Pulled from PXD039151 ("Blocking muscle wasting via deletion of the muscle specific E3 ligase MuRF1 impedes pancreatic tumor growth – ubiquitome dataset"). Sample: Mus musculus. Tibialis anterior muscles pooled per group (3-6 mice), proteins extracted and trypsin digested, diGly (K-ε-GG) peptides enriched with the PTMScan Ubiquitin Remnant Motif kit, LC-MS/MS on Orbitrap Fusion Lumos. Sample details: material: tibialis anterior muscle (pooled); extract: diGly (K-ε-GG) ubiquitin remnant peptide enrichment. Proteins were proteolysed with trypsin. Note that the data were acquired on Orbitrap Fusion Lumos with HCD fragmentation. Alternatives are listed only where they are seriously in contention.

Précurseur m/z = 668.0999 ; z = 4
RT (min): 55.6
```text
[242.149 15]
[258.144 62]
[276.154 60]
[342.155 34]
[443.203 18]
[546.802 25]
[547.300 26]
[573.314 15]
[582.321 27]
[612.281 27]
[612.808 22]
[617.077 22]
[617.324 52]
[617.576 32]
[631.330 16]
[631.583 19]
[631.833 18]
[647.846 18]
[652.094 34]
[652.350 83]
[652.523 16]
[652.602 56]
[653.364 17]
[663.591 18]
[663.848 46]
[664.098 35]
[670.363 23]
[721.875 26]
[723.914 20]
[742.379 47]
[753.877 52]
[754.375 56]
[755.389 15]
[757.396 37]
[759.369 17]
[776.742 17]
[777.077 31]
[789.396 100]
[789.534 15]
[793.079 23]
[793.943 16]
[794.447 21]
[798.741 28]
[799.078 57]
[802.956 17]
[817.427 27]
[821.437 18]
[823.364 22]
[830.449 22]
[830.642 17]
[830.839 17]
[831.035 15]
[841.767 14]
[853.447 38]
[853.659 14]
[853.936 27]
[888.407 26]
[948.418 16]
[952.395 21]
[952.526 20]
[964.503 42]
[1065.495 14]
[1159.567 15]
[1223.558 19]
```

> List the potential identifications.
FGHTKVFFKAGLLGTLEEM(ox)RDEK
Est. probability: 0.99

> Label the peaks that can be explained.
y14^2+ at 789.396; b6-18 at 652.350; y2-18 at 258.144; y2 at 276.154; b21^3+ M+1 at 799.078; y13^2+ M+1 at 754.375; y21^4+ M+1 at 617.324; y13^2+ at 753.877; parent-17^4+ at 663.848; b8 at 964.503; y15^2+ at 853.447; y14-64^2+ at 757.396; parent-17^4+ M+1 at 664.098; parent-64^4+ at 652.094; b3 at 342.155; y21^4+ M+2 at 617.576; y20^3+ M+1 at 777.077; b21^3+ at 798.741; y10^2+ at 612.281; b10^2+ at 582.321; b7 at 817.427; y7-64 at 888.407; y13-64^2+ at 721.875; b9^2+ M+1 at 547.300; b9^2+ at 546.802; b6 at 670.363; y21^4+ at 617.077; y6 at 823.364; b15-17^2+ at 794.447; y7 at 952.395; b13^2+ at 723.914; y10 at 1223.558; y22^4+ M+1 at 631.583; parent-18^4+ at 663.591; y22^4+ M+2 at 631.833; b4 at 443.203; b15^2+ at 802.956; y20^3+ at 776.742; b15-18^2+ at 793.943; y22^4+ at 631.330; b10-18^2+ at 573.314; int(AGL) at 242.149; b22^3+ at 841.767; y8 at 1065.495